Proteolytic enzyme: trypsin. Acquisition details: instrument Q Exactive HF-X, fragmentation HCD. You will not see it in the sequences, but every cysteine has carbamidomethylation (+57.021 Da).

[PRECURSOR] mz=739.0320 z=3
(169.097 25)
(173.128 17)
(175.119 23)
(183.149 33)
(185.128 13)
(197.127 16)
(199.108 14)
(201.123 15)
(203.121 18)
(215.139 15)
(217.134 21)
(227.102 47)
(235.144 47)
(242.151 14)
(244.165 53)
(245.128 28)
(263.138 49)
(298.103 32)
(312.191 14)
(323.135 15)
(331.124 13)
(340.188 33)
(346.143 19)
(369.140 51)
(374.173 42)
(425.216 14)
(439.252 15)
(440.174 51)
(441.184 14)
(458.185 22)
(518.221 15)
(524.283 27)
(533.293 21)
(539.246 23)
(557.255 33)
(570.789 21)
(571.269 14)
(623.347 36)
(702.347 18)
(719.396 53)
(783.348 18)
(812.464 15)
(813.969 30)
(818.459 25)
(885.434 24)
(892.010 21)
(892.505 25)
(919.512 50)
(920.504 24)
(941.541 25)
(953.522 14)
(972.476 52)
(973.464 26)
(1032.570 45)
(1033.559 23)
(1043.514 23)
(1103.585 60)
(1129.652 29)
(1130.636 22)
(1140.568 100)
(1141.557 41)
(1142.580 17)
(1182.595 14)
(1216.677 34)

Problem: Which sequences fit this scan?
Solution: VMDALTAPFEPASFDVVYSR (very high, 99%)

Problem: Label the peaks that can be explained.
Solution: y1+ (175.119) | a2+ (203.121) | b3+ (346.143) | int PFE (374.173) | y3+ (425.216) | int PASFD (518.221) | y4+ (524.283) | y10++ (570.789) | y5+ (623.347) | b7+ (702.347) | y8+ (972.476) | y9+ (1043.514) | y10+ (1140.568)

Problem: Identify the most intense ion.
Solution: m/z 1140.568 = y10+; the last 10 residues (PASFDVVYSR), charge 1+.

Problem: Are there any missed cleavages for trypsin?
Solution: No missed sites.

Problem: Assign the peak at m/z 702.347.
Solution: The m/z 702.347 peak is b7+, meaning the first 7 residues (VMDALTA), charge 1+.

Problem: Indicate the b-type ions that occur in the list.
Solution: b3 and b7.